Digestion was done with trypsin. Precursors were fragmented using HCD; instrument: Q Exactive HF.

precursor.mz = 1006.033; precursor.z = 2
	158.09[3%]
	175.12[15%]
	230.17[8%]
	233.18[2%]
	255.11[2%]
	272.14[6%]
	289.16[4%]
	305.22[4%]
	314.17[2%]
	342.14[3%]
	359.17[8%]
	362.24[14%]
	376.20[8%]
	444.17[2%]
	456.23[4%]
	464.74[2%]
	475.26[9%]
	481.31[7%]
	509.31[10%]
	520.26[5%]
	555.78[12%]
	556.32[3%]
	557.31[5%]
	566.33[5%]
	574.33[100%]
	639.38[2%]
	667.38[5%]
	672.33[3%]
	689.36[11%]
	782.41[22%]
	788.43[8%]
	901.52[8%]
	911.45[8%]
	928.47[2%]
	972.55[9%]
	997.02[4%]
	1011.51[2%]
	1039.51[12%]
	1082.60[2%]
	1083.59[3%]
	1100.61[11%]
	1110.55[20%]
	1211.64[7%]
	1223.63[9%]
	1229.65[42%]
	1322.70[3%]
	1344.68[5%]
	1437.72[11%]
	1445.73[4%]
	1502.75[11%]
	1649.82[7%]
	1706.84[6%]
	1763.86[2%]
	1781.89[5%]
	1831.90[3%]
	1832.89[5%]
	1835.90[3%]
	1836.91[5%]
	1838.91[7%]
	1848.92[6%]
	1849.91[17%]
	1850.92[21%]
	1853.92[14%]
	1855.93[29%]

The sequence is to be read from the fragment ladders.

In neutral form, the 2+ precursor at m/z 1006.033 has a mass of 2010.051 Da.

y ladder, read from the C-terminal end, beginning with water plus a proton (19.018):
y1 175.12: +156.10 = R
y2 289.16: +114.04 = N
y3 376.20: +87.04 = S
y4 475.26: +99.06 = V
y5 574.33: +99.07 = V
y6 689.36: +115.03 = D
y7 788.43: +99.07 = V
y8 901.52: +113.09 = L/I
y9 972.55: +71.03 = A
y10 1100.61: +128.06 = Q
y11 1229.65: +129.04 = E
y12 1344.68: +115.03 = D
y13 1445.73: +101.05 = T
y14 1502.75: +57.02 = G
y15 1649.82: +147.07 = F
From the last y ion to the whole peptide (MH+): 361.24 = G with the terminal +304.21

Beginning at a proton (1.007), read the b ions from the N-terminus:
b1 362.24: +361.23 = G with the terminal +304.21
b2 509.31: +147.07 = F
b3 566.33: +57.02 = G
b4 667.38: +101.05 = T
b5 782.41: +115.03 = D
b6 911.45: +129.04 = E
b7 1039.51: +128.06 = Q
b8 1110.55: +71.04 = A
b9 1223.63: +113.08 = L/I
b10 1322.70: +99.07 = V
b11 1437.72: +115.02 = D

The peptide matched here is [+304.2071]-GFGTDEQAIVDVVSNR; its mass is calculated as 2010.034 Da. Note that the steps do not separate L from I.

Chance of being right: 99%
Labelled peaks:
| m/z | ion |
|---|---|
| 158.09 | y1-NH3 |
| 175.12 | y1 |
| 272.14 | y2-NH3 |
| 289.16 | y2 |
| 305.22 | whole tag |
| 314.17 | int. VDV |
| 359.17 | y3-NH3 |
| 362.24 | b1 |
| 376.20 | y3 |
| 444.17 | int. DEQA |
| 475.26 | y4 |
| 481.31 | a2 |
| 509.31 | b2 |
| 556.32 | y5-H2O |
| 557.31 | y5-NH3 |
| 566.33 | b3 |
| 574.33 | y5 |
| 639.38 | a4 |
| 667.38 | b4 |
| 672.33 | y6-NH3 |
| 689.36 | y6 |
| 782.41 | b5 |
| 788.43 | y7 |
| 901.52 | y8 |
| 911.45 | b6 |
| 972.55 | y9 |
| 997.02 | prec-H2O++ |
| 1011.51 | a7 |
| 1039.51 | b7 |
| 1082.60 | y10-H2O |
| 1083.59 | y10-NH3 |
| 1100.61 | y10 |
| 1110.55 | b8 |
| 1211.64 | y11-H2O |
| 1223.63 | b9 |
| 1229.65 | y11 |
| 1322.70 | b10 |
| 1344.68 | y12 |
| 1437.72 | b11 |
| 1445.73 | y13 |
| 1502.75 | y14 |
| 1649.82 | y15 |